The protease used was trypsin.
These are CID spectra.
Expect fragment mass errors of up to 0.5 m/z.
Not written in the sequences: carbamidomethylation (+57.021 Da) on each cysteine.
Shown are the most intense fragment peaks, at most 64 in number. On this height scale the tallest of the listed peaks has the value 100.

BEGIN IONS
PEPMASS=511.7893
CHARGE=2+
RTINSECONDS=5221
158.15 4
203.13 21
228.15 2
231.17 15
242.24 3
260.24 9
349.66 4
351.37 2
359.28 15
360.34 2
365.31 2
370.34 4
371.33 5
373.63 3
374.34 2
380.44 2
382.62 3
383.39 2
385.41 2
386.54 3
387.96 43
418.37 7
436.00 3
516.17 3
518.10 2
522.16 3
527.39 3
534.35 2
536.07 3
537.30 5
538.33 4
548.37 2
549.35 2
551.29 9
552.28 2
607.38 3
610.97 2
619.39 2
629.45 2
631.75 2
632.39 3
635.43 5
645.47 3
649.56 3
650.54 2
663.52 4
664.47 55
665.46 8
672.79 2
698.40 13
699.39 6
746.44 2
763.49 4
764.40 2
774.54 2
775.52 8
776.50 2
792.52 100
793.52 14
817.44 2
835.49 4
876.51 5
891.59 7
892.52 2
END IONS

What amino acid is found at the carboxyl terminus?
Lysine, i.e. K.

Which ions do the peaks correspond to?
203.13: a2
231.17: b2
242.24: y2-H2O
260.24: y2
359.28: b3
360.34: b3 M+1
370.34: y3-H2O
371.33: y3-NH3
607.38: a5
635.43: b5
664.47: y5
665.46: y5 M+1
763.49: b6
775.52: y6-NH3
776.50: y6-NH3 M+1
792.52: y6
793.52: y6 M+1
876.51: b7
891.59: y7
892.52: y7 M+1

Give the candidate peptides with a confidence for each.
1) MVQYLQIK 99%

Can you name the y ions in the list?
y2, y5, y6 and y7.

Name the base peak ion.
m/z 792.52, ion y6, the last 6 residues (QYLQIK), charge 1+.

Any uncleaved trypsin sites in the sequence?
None present.

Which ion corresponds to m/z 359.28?
The ion observed at m/z 359.28 is b3. It represents the first 3 residues (MVQ), charge 1+.